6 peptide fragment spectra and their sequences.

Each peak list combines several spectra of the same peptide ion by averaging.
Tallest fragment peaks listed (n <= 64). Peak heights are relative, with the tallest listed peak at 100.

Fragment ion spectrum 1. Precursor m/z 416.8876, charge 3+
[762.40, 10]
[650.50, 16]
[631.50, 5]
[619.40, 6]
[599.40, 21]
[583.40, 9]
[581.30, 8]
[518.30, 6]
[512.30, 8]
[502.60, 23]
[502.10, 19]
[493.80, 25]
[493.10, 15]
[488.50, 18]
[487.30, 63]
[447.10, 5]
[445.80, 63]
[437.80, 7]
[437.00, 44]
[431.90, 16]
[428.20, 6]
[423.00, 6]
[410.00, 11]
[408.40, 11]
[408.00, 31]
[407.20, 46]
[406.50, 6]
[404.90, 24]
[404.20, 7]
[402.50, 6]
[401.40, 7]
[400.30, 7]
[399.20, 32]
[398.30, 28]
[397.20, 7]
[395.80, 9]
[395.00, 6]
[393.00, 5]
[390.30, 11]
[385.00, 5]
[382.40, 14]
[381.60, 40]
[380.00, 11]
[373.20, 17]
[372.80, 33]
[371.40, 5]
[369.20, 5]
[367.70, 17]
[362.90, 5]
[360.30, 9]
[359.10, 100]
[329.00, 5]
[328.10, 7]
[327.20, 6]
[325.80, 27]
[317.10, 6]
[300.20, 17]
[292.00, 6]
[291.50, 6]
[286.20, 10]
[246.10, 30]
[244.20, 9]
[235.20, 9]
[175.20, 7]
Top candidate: FHNLSYQLAR, very strong
Modifications: none
Annotation:
[762.40, 10] = b_6
[650.50, 16] = y_5
[631.50, 5] = ?
[619.40, 6] = ?
[599.40, 21] = b_5
[583.40, 9] = ?
[581.30, 8] = b_5-H2O
[518.30, 6] = ?
[512.30, 8] = b_4
[502.60, 23] = b_8²⁺
[502.10, 19] = ?
[493.80, 25] = ?
[493.10, 15] = ?
[488.50, 18] = ?
[487.30, 63] = y_4
[447.10, 5] = ?
[445.80, 63] = b_7²⁺
[437.80, 7] = ?
[437.00, 44] = ?
[431.90, 16] = ?
[428.20, 6] = ?
[423.00, 6] = ?
[410.00, 11] = ?
[408.40, 11] = ?
[408.00, 31] = ?
[407.20, 46] = ?
[406.50, 6] = ?
[404.90, 24] = ?
[404.20, 7] = ?
[402.50, 6] = ?
[401.40, 7] = ?
[400.30, 7] = b_3 iso1
[399.20, 32] = b_3
[398.30, 28] = ?
[397.20, 7] = ?
[395.80, 9] = ?
[395.00, 6] = ?
[393.00, 5] = ?
[390.30, 11] = ?
[385.00, 5] = ?
[382.40, 14] = ?
[381.60, 40] = b_6²⁺
[380.00, 11] = ?
[373.20, 17] = ?
[372.80, 33] = b_6-H2O²⁺
[371.40, 5] = ?
[369.20, 5] = y_6²⁺
[367.70, 17] = ?
[362.90, 5] = ?
[360.30, 9] = y_3 iso1
[359.10, 100] = y_3
[329.00, 5] = ?
[328.10, 7] = ?
[327.20, 6] = ?
[325.80, 27] = y_5²⁺
[317.10, 6] = ?
[300.20, 17] = b_5²⁺
[292.00, 6] = ?
[291.50, 6] = ?
[286.20, 10] = ?
[246.10, 30] = y_2
[244.20, 9] = y_4²⁺
[235.20, 9] = ?
[175.20, 7] = y_1

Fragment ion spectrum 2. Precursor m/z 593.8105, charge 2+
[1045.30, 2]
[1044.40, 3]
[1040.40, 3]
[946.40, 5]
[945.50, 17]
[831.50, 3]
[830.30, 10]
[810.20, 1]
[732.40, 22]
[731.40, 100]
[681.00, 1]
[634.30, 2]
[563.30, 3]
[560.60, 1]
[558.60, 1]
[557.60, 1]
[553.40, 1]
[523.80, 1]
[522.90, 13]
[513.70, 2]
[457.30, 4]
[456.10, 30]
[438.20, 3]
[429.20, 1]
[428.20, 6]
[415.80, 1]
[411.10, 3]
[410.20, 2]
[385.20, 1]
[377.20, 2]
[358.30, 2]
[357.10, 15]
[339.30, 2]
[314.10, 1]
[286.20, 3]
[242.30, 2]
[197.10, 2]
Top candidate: AAVDVPAGEMVK, very strong
Modifications: none
Annotation:
[1045.30, 2] = y_10 iso1
[1044.40, 3] = y_10
[1040.40, 3] = b_11
[946.40, 5] = y_9 iso1
[945.50, 17] = y_9
[831.50, 3] = ?
[830.30, 10] = y_8
[810.20, 1] = ?
[732.40, 22] = y_7 iso1
[731.40, 100] = y_7
[681.00, 1] = ?
[634.30, 2] = ?
[563.30, 3] = y_5
[560.60, 1] = ?
[558.60, 1] = ?
[557.60, 1] = ?
[553.40, 1] = ?
[523.80, 1] = ?
[522.90, 13] = y_10²⁺
[513.70, 2] = ?
[457.30, 4] = b_5 iso1
[456.10, 30] = b_5
[438.20, 3] = b_5-H2O
[429.20, 1] = ?
[428.20, 6] = a_5
[415.80, 1] = ?
[411.10, 3] = ?
[410.20, 2] = ?
[385.20, 1] = ?
[377.20, 2] = ?
[358.30, 2] = b_4 iso1
[357.10, 15] = b_4
[339.30, 2] = ?
[314.10, 1] = ?
[286.20, 3] = ?
[242.30, 2] = ?
[197.10, 2] = ?

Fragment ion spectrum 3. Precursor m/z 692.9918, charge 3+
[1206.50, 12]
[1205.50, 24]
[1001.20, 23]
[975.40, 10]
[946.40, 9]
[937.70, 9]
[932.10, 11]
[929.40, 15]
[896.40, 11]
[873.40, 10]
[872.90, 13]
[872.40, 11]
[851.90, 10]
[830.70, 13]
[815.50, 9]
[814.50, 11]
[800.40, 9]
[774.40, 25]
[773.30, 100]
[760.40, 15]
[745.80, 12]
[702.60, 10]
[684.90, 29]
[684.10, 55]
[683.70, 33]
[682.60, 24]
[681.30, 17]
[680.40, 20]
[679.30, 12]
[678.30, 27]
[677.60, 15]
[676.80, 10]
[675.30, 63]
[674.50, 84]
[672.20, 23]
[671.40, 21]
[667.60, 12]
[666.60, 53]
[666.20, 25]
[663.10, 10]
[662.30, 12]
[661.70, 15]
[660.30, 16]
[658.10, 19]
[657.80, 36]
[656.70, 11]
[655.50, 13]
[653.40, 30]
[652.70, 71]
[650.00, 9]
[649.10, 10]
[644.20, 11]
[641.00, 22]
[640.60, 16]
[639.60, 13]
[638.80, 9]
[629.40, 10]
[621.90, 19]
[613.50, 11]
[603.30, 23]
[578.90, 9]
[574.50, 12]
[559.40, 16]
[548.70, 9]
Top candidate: ATLEDDELNFGVVDPEGEK, strong
Modifications: none
Annotation:
[1206.50, 12] = b_11 iso1
[1205.50, 24] = b_11
[1001.20, 23] = ?
[975.40, 10] = ?
[946.40, 9] = ?
[937.70, 9] = ?
[932.10, 11] = ?
[929.40, 15] = y_9
[896.40, 11] = y_16²⁺
[873.40, 10] = ?
[872.90, 13] = b_16²⁺
[872.40, 11] = y_8
[851.90, 10] = ?
[830.70, 13] = ?
[815.50, 9] = ?
[814.50, 11] = ?
[800.40, 9] = ?
[774.40, 25] = ?
[773.30, 100] = y_7
[760.40, 15] = ?
[745.80, 12] = ?
[702.60, 10] = b_13²⁺
[684.90, 29] = ?
[684.10, 55] = ?
[683.70, 33] = ?
[682.60, 24] = ?
[681.30, 17] = ?
[680.40, 20] = ?
[679.30, 12] = ?
[678.30, 27] = ?
[677.60, 15] = ?
[676.80, 10] = ?
[675.30, 63] = ?
[674.50, 84] = y_6
[672.20, 23] = ?
[671.40, 21] = ?
[667.60, 12] = ?
[666.60, 53] = ?
[666.20, 25] = ?
[663.10, 10] = ?
[662.30, 12] = ?
[661.70, 15] = ?
[660.30, 16] = ?
[658.10, 19] = ?
[657.80, 36] = ?
[656.70, 11] = ?
[655.50, 13] = ?
[653.40, 30] = ?
[652.70, 71] = b_12²⁺ or y_12²⁺
[650.00, 9] = ?
[649.10, 10] = ?
[644.20, 11] = ?
[641.00, 22] = ?
[640.60, 16] = ?
[639.60, 13] = ?
[638.80, 9] = ?
[629.40, 10] = ?
[621.90, 19] = ?
[613.50, 11] = ?
[603.30, 23] = b_11²⁺
[578.90, 9] = ?
[574.50, 12] = ?
[559.40, 16] = y_5
[548.70, 9] = ?

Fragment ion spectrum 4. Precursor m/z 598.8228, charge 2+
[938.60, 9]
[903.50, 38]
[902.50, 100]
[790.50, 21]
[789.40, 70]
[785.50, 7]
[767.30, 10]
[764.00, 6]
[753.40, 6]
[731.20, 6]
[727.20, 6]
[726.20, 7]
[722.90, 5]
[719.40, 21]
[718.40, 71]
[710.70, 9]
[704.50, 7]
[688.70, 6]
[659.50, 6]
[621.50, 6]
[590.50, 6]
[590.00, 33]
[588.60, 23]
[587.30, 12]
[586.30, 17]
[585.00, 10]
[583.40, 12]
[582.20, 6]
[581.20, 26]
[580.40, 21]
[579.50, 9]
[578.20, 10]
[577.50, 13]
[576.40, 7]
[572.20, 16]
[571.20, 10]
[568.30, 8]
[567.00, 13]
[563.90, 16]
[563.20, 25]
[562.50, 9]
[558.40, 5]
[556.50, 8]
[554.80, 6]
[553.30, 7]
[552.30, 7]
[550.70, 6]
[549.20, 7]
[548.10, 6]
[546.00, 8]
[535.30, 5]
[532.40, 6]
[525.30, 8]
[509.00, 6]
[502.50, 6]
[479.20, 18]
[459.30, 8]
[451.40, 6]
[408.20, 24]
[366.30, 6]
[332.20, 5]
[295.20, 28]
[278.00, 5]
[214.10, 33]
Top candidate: FM[+15.9949]IAPFDVIK, very strong
Modifications: oxidation on M2
Annotation:
[938.60, 9] = ?
[903.50, 38] = y_8 iso1
[902.50, 100] = y_8
[790.50, 21] = y_7 iso1
[789.40, 70] = y_7
[785.50, 7] = ?
[767.30, 10] = ?
[764.00, 6] = ?
[753.40, 6] = ?
[731.20, 6] = ?
[727.20, 6] = ?
[726.20, 7] = ?
[722.90, 5] = ?
[719.40, 21] = y_6 iso1
[718.40, 71] = y_6
[710.70, 9] = ?
[704.50, 7] = ?
[688.70, 6] = ?
[659.50, 6] = ?
[621.50, 6] = ?
[590.50, 6] = ?
[590.00, 33] = p-H2O²⁺
[588.60, 23] = ?
[587.30, 12] = ?
[586.30, 17] = ?
[585.00, 10] = ?
[583.40, 12] = ?
[582.20, 6] = ?
[581.20, 26] = ?
[580.40, 21] = ?
[579.50, 9] = ?
[578.20, 10] = ?
[577.50, 13] = ?
[576.40, 7] = b_5
[572.20, 16] = ?
[571.20, 10] = ?
[568.30, 8] = ?
[567.00, 13] = ?
[563.90, 16] = ?
[563.20, 25] = ?
[562.50, 9] = ?
[558.40, 5] = b_5-H2O
[556.50, 8] = ?
[554.80, 6] = ?
[553.30, 7] = ?
[552.30, 7] = ?
[550.70, 6] = ?
[549.20, 7] = ?
[548.10, 6] = ?
[546.00, 8] = ?
[535.30, 5] = ?
[532.40, 6] = ?
[525.30, 8] = y_9²⁺
[509.00, 6] = ?
[502.50, 6] = ?
[479.20, 18] = b_4
[459.30, 8] = ?
[451.40, 6] = ?
[408.20, 24] = b_3
[366.30, 6] = ?
[332.20, 5] = ?
[295.20, 28] = b_2
[278.00, 5] = ?
[214.10, 33] = ?

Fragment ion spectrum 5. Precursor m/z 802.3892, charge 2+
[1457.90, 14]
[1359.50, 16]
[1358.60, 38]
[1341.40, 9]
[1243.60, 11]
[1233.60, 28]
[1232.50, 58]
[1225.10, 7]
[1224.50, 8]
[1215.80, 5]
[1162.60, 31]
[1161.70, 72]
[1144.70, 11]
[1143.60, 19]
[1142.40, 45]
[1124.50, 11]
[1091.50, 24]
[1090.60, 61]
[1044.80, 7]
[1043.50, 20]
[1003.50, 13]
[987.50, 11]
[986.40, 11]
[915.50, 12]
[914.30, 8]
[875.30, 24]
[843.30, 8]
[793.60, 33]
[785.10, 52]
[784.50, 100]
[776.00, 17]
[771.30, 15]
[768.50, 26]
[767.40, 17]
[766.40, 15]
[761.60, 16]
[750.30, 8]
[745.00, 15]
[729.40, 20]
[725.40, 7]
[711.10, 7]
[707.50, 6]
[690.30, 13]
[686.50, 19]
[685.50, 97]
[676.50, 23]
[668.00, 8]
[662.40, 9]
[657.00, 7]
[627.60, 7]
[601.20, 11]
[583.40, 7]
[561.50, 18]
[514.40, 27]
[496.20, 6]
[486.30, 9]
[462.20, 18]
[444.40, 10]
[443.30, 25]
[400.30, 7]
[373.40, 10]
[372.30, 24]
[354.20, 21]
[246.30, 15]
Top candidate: AYHAASQNAEVTDVK, very strong
Modifications: none
Annotation:
[1457.90, 14] = b_14
[1359.50, 16] = b_13 iso1
[1358.60, 38] = b_13
[1341.40, 9] = ?
[1243.60, 11] = b_12
[1233.60, 28] = y_12 iso1
[1232.50, 58] = y_12
[1225.10, 7] = ?
[1224.50, 8] = ?
[1215.80, 5] = ?
[1162.60, 31] = y_11 iso1
[1161.70, 72] = y_11
[1144.70, 11] = ?
[1143.60, 19] = b_11 iso1
[1142.40, 45] = b_11
[1124.50, 11] = b_11-H2O
[1091.50, 24] = y_10 iso1
[1090.60, 61] = y_10
[1044.80, 7] = ?
[1043.50, 20] = b_10
[1003.50, 13] = y_9
[987.50, 11] = ?
[986.40, 11] = ?
[915.50, 12] = ?
[914.30, 8] = b_9
[875.30, 24] = y_8
[843.30, 8] = b_8
[793.60, 33] = p-H2O²⁺
[785.10, 52] = ?
[784.50, 100] = ?
[776.00, 17] = ?
[771.30, 15] = ?
[768.50, 26] = ?
[767.40, 17] = ?
[766.40, 15] = ?
[761.60, 16] = y_7
[750.30, 8] = ?
[745.00, 15] = ?
[729.40, 20] = b_7
[725.40, 7] = ?
[711.10, 7] = ?
[707.50, 6] = ?
[690.30, 13] = y_6
[686.50, 19] = ?
[685.50, 97] = y_13²⁺
[676.50, 23] = ?
[668.00, 8] = ?
[662.40, 9] = ?
[657.00, 7] = ?
[627.60, 7] = ?
[601.20, 11] = b_6
[583.40, 7] = b_6-H2O
[561.50, 18] = y_5
[514.40, 27] = b_5
[496.20, 6] = b_5-H2O
[486.30, 9] = a_5
[462.20, 18] = y_4
[444.40, 10] = ?
[443.30, 25] = b_4
[400.30, 7] = ?
[373.40, 10] = ?
[372.30, 24] = b_3
[354.20, 21] = b_3-H2O
[246.30, 15] = y_2

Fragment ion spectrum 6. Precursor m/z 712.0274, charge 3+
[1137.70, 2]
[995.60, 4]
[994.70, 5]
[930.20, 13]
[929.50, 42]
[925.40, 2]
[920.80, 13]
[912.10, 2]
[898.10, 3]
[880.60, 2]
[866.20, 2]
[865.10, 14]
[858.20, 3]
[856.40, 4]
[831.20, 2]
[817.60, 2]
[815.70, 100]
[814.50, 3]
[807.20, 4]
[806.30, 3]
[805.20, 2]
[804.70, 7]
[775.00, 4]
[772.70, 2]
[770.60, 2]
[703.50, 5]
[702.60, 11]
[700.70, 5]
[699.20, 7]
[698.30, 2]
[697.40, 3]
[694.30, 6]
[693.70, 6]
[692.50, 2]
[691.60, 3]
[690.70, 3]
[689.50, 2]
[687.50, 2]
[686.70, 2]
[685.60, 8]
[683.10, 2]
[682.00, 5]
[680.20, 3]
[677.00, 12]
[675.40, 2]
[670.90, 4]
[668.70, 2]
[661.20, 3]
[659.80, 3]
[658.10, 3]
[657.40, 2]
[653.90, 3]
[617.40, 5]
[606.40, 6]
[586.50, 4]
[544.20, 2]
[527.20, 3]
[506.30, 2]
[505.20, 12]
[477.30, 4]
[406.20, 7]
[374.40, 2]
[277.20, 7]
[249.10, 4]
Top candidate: FEEVLIEHPGYLNLWM[+15.9949]K, very strong
Modifications: oxidation on M16
Annotation:
[1137.70, 2] = y_9
[995.60, 4] = ?
[994.70, 5] = ?
[930.20, 13] = ?
[929.50, 42] = y_15²⁺
[925.40, 2] = ?
[920.80, 13] = b_15²⁺ or y_15-H2O²⁺
[912.10, 2] = ?
[898.10, 3] = ?
[880.60, 2] = ?
[866.20, 2] = ?
[865.10, 14] = y_14²⁺
[858.20, 3] = ?
[856.40, 4] = ?
[831.20, 2] = ?
[817.60, 2] = ?
[815.70, 100] = y_13²⁺
[814.50, 3] = ?
[807.20, 4] = ?
[806.30, 3] = ?
[805.20, 2] = ?
[804.70, 7] = ?
[775.00, 4] = ?
[772.70, 2] = ?
[770.60, 2] = ?
[703.50, 5] = ?
[702.60, 11] = y_11²⁺
[700.70, 5] = ?
[699.20, 7] = ?
[698.30, 2] = ?
[697.40, 3] = ?
[694.30, 6] = ?
[693.70, 6] = ?
[692.50, 2] = ?
[691.60, 3] = ?
[690.70, 3] = ?
[689.50, 2] = ?
[687.50, 2] = ?
[686.70, 2] = ?
[685.60, 8] = ?
[683.10, 2] = ?
[682.00, 5] = ?
[680.20, 3] = ?
[677.00, 12] = ?
[675.40, 2] = ?
[670.90, 4] = ?
[668.70, 2] = ?
[661.20, 3] = ?
[659.80, 3] = ?
[658.10, 3] = ?
[657.40, 2] = ?
[653.90, 3] = ?
[617.40, 5] = ?
[606.40, 6] = ?
[586.50, 4] = ?
[544.20, 2] = ?
[527.20, 3] = ?
[506.30, 2] = b_4 iso1
[505.20, 12] = b_4
[477.30, 4] = ?
[406.20, 7] = b_3
[374.40, 2] = ?
[277.20, 7] = ?
[249.10, 4] = a_2

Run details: The sample was prepared from Schizosaccharomyces pombe. The technique used to fragment the peptides was CID. MS2 resolution: low (0.5 m/z tolerance).